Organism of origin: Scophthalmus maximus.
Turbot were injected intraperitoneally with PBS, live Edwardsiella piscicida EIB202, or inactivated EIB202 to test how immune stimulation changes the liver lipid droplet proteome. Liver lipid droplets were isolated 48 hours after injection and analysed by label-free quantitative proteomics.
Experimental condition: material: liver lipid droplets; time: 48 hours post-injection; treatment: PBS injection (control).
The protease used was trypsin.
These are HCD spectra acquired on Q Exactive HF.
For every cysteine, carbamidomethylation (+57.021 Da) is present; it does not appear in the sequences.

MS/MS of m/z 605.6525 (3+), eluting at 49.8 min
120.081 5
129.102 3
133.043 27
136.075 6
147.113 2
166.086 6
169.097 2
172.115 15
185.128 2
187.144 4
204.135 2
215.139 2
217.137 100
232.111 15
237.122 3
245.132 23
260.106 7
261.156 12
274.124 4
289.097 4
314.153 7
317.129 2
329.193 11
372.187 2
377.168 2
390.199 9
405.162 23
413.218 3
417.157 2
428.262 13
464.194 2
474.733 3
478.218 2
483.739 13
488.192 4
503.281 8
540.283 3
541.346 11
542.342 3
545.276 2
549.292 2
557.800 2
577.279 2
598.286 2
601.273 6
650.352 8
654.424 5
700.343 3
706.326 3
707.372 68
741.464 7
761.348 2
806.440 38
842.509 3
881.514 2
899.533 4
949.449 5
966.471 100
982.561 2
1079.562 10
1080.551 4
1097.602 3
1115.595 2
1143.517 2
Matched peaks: {"Imm-C(cam)": 133.04, "b3": 289.10, "y3": 329.19, "b4": 417.16, "y4": 428.26, "b5": 488.19, "y5": 541.35, "y11-H2O(2+)": 549.29, "b6": 601.27, "y6": 654.42, "b7": 700.34, "y7": 741.46, "y8": 842.51, "y9-H2O": 881.51, "y9": 899.53, "y10-H2O": 982.56, "y11-H2O": 1097.60, "y11": 1115.60, "b12-H2O": 1143.52}
Sequence: AGCQAIVDTGTSLIVGPR, strong, 90%
Modifications: only the fixed ones; Chemical formula: C76H131N23O26S; Monoisotopic mass: 1813.9356 Da; Precursor mass error: +0.0 ppm; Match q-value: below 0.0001; Observed mass: 1813.936 Da